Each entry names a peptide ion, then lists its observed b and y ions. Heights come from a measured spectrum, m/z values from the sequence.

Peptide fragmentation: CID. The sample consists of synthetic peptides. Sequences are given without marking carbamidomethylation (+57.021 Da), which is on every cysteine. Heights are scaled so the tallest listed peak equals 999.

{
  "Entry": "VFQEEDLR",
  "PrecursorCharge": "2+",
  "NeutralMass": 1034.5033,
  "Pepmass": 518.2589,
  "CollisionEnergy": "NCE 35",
  "peakList": {"789.37": [999, "y(6)"], "661.32": [539, "y(5)"], "395.19": [400, "y(6)^2+"], "288.20": [370, "y(2)"], "247.14": [300, "b(2)"], "468.72": [220, "y(7)^2+"], "748.31": [220, "b(6)"], "375.20": [160, "b(3)"], "532.27": [150, "y(4)"], "403.23": [90, "y(3)"], "504.25": [80, "b(4)"], "175.12": [50, "y(1)"], "936.44": [50, "y(7)"], "633.29": [40, "b(5)"], "861.40": [40, "b(7)"]}
}

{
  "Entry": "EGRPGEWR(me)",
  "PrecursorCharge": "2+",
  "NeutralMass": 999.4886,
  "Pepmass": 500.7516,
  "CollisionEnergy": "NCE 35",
  "peakList": {"436.23": [999, "y(7)^2+"], "375.21": [490, "y(2)"], "658.33": [480, "y(5)"], "626.29": [390, "b(6)"], "189.13": [230, "y(1)"], "343.17": [220, "b(3)"], "407.72": [160, "y(6)^2+"], "329.67": [130, "y(5)^2+"], "812.37": [130, "b(7)"], "561.28": [60, "y(4)"], "440.23": [40, "b(4)"], "313.65": [30, "b(6)^2+"], "406.69": [20, "b(7)^2+"], "814.43": [20, "y(6)"], "871.45": [20, "y(7)"], "187.07": [10, "b(2)"]}
}

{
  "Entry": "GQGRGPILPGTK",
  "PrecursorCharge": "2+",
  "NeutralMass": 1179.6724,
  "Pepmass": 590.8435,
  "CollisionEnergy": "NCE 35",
  "peakList": {"779.45": [999, "b(8)"], "402.23": [579, "y(4)"], "666.37": [140, "b(7)"], "515.32": [90, "y(5)"], "1034.57": [60, "b(11)"], "782.48": [50, "y(8)"], "933.53": [50, "b(10)"], "517.79": [40, "b(11)^2+"], "562.33": [40, "y(11)^2+"], "248.16": [30, "y(2)"], "305.18": [30, "y(3)"], "399.21": [30, "b(4)"], "498.30": [30, "y(10)^2+"], "553.28": [20, "b(6)"], "725.46": [20, "y(7)"], "390.23": [10, "b(8)^2+"], "438.76": [10, "b(9)^2+"], "456.23": [10, "b(5)"], "467.27": [10, "b(10)^2+"], "995.60": [10, "y(10)"]}
}

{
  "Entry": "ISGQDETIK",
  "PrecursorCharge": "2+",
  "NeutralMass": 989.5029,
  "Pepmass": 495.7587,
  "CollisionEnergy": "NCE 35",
  "peakList": {"790.39": [999, "y(7)"], "877.43": [549, "y(8)"], "201.12": [260, "b(2)"], "605.31": [200, "y(5)"], "490.29": [140, "y(4)"], "439.22": [130, "y(8)^2+"], "395.70": [70, "y(7)^2+"], "844.40": [70, "b(8)"], "361.24": [60, "y(3)"], "386.20": [60, "b(4)"], "733.37": [50, "y(6)"], "260.20": [40, "y(2)"], "147.11": [30, "y(1)"], "258.14": [30, "b(3)"], "367.19": [30, "y(6)^2+"], "630.27": [30, "b(6)"], "731.32": [20, "b(7)"], "245.65": [10, "y(4)^2+"], "501.23": [10, "b(5)"]}
}

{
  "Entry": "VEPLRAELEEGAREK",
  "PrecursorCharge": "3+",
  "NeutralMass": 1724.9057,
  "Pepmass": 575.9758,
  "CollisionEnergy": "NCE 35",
  "peakList": {"749.40": [999, "y(13)^2+"], "229.12": [70, "b(2)"], "560.32": [60, "y(5)"], "566.29": [40, "y(10)^2+"], "689.36": [40, "y(6)"], "790.41": [40, "b(14)^2+"], "813.93": [40, "y(14)^2+"], "466.25": [30, "y(8)^2+"], "345.18": [20, "y(6)^2+"], "795.44": [20, "b(7)"], "1037.56": [20, "b(9)"], "280.66": [10, "y(5)^2+"], "700.88": [10, "y(12)^2+"], "818.40": [10, "y(7)"], "908.52": [10, "b(8)"]}
}

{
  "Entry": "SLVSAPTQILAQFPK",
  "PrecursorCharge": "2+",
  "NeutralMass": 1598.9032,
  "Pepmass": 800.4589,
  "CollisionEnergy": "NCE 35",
  "peakList": {"1142.66": [999, "y(10)"], "700.40": [260, "y(13)^2+"], "1209.68": [210, "b(12)"], "1300.73": [210, "y(12)"], "391.23": [190, "y(3)"], "590.33": [190, "y(5)"], "1356.75": [170, "b(13)"], "650.87": [150, "y(12)^2+"], "571.83": [140, "y(10)^2+"], "458.26": [120, "b(5)"], "1213.69": [120, "y(11)"], "703.41": [110, "y(6)"], "519.29": [100, "y(4)"], "607.35": [100, "y(11)^2+"], "784.42": [90, "b(8)"], "756.94": [80, "y(14)^2+"], "944.56": [70, "y(8)"], "1010.59": [70, "b(10)"], "244.17": [60, "y(2)"], "897.50": [60, "b(9)"], "1081.63": [60, "b(11)"], "656.36": [50, "b(7)"], "300.19": [40, "b(3)"], "816.50": [40, "y(7)"], "1045.60": [30, "y(9)"], "1453.80": [30, "b(14)"], "387.22": [20, "b(4)"], "408.75": [20, "y(7)^2+"], "523.31": [20, "y(9)^2+"], "555.31": [20, "b(6)"], "1399.79": [10, "y(13)"]}
}